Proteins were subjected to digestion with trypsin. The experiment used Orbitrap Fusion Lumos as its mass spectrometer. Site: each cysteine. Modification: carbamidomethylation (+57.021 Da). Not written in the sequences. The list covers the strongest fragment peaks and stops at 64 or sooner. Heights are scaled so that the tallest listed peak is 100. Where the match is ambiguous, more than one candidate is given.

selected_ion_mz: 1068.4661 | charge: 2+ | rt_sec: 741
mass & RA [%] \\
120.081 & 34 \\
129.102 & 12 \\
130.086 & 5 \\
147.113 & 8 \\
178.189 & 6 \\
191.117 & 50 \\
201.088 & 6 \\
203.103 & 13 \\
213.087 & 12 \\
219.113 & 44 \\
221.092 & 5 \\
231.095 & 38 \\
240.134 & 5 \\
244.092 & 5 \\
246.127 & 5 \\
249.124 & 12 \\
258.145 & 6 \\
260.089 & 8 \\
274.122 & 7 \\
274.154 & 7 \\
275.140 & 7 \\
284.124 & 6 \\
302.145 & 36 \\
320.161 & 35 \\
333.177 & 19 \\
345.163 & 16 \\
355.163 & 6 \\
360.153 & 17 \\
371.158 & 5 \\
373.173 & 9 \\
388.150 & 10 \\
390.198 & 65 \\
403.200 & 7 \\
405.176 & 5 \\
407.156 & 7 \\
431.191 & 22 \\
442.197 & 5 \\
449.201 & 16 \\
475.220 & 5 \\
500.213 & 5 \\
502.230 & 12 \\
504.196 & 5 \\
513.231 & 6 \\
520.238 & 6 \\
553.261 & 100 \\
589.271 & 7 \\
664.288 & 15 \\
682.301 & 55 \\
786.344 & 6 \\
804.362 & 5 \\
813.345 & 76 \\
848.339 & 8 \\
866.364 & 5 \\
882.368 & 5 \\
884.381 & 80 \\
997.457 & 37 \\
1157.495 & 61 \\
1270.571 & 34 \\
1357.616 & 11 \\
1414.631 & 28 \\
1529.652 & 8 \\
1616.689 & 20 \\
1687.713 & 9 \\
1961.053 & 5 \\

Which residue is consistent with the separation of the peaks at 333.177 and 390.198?
Here the gap is 57.021, a match for glycine (G) with its residue mass of 57.021.

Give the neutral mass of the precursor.
It comes to 2134.918 Da, via (m/z − 1.00728) × 2.

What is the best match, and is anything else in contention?
AFTEASDGSLCLAMEYGGEK
Reliability: 99%

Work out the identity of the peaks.
y1 +K: 147.113
y3 +GE: 333.177
y4 +G: 390.198
y5 +Y: 553.261
y6 +E: 682.301
y7 +M: 813.345
y8 +A: 884.381
y9 +L: 997.457
y10 +C: 1157.495
y11 +L: 1270.571
y12 +S: 1357.616
y13 +G: 1414.631
y14 +D: 1529.652
y15 +S: 1616.689
y16 +A: 1687.713
b2 +AF: 219.113
b3 +T: 320.161
b4 +E: 449.201
b5 +A: 520.238
y1-H2O: 129.102
y1-NH3: 130.086
y2-H2O: 258.145
y4-NH3: 373.173
y6-H2O: 664.288
b4-H2O: 431.191
b5-H2O: 502.230
b9-H2O: 848.339
a2: 191.117
EA internal: 201.088
YG internal: 221.092
GGE internal: 244.092
LC-CO internal: 246.127
FT internal: 249.124
SDG internal: 260.089
LC internal: 274.122
EYGG internal: 407.156
imm. F: 120.081

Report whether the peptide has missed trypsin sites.
Count: 0.

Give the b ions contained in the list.
b2, b3, b4 and b5.

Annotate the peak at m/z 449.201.
mz=449.201; ion=b4; description=the first 4 residues (AFTE), charge 1+

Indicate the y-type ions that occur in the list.
y1, y3, y4, y5, y6, y7, y8, y9, y10, y11, y12, y13, y14, y15 and y16.